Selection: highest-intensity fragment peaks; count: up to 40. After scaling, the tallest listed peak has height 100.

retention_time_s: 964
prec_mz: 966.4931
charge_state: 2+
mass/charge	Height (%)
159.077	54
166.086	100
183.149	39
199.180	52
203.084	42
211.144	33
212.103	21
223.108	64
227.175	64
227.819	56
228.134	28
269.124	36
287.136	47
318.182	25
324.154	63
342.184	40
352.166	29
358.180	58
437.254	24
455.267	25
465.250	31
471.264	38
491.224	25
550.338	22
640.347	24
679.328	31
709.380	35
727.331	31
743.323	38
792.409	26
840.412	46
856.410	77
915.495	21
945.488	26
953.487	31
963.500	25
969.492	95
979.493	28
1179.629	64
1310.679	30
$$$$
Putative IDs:
* ILFGFMM[Oxidation]IPIMLGGATGF, probability 85%
* ILFGFM[Oxidation]MIPIMLGGATGF, probability 15%
These differ only in where the modification sits.
Modifications: oxidation on M7 | Theoretical neutral mass: 1930.9759 Da | Mass error: -2.2 ppm | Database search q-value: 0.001 | Taxon: Campylobacter jejuni | Order not shown by the fragments: F3-M6, P9-I10, L12-A15
Peak annotations for the leading candidate:
  159.077 int(TG)
  166.086 y1
  183.149 int(IP-CO)
  199.180 a2
  211.144 int(IP)
  223.108 y2
  227.175 b2
  228.134 int(LGG)
  287.136 int(GGAT)
  318.182 int(LFG)
  324.154 y3
  342.184 int(PIM)
  352.166 int(FGF)
  358.180 int(M[Oxidation]IP)
  455.267 int(IPIM)
  465.250 int(LFGF)
  471.264 int(M[Oxidation]IPI)
  491.224 y6-H2O
  709.380 b6
  792.409 b7-CH4SO
  856.410 b7
  945.488 y10-H2O
  963.500 y10
  969.492 b8
  1179.629 b10
  1310.679 b11

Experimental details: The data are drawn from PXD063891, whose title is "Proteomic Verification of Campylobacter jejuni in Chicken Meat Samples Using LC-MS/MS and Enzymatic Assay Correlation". The biological source of the sample is Campylobacter jejuni. The sample: material: bacterial colonies isolated from retail chicken meat; medium: selective agar, microaerobic, 37 °C; extract: whole-cell lysate, in-gel trypsin digest. Enzyme: trypsin. The spectra were recorded on Orbitrap Exploris 240.